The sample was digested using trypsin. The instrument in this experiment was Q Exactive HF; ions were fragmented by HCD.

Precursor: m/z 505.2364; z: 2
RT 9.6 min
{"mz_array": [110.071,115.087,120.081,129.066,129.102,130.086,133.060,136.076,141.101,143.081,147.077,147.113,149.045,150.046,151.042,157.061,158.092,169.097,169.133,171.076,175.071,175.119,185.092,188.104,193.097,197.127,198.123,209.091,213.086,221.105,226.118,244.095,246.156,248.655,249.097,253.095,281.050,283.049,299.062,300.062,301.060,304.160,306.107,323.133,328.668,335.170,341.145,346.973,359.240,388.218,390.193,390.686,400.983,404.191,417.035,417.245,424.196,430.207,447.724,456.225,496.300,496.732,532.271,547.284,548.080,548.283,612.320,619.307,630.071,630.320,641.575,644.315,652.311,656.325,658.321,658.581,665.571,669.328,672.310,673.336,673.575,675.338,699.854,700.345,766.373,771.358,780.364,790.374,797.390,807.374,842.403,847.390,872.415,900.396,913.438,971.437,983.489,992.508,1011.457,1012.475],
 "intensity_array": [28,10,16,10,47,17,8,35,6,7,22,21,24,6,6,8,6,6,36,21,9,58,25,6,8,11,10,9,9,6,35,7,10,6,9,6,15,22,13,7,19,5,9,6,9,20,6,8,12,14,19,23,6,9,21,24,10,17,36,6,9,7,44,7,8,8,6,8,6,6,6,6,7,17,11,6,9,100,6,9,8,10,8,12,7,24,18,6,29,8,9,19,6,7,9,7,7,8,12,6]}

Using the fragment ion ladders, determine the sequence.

The precursor sits at m/z 505.2364 with charge 2+, so the neutral mass is 1008.458 Da.

y ions: C-terminus first, starting mass water plus a proton (19.018):
y1 175.119: +156.101 = R
y2 304.160: +129.041 = E
y3 417.245: +113.085 = L/I
y4 532.271: +115.026 = D
y5 669.328: +137.057 = H
y6 797.390: +128.062 = Q
From the last y ion to the whole peptide (MH+): 212.08 = tentatively D + P, order unknown

Start at 1.007 (a proton) and follow the b series from the N-terminus:
b2 213.086: +212.079 = tentatively D + P, order unknown
b3 341.145: +128.059 = Q

Combined: (212.079 Da)QHDLER. These steps give only the mass of each gap. Each L may be isoleucine.

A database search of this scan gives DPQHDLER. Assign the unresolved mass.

212.079 = DP (calculated 212.080)
Peptide mass: 1008.462 Da (calculated).

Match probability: 0.99
Annotation: imm. H at 110.071, y1-NH3 at 158.092, y1 at 175.119, a2 at 185.092, b2 at 213.086, y2 at 304.160, b3-H2O at 323.133, y5++ at 335.170, b3 at 341.145, y6-H2O++ at 390.193, y6-NH3++ at 390.686, y3 at 417.245, y7++ at 447.724, y4 at 532.271, y5 at 669.328, y6-NH3 at 780.364, y6 at 797.390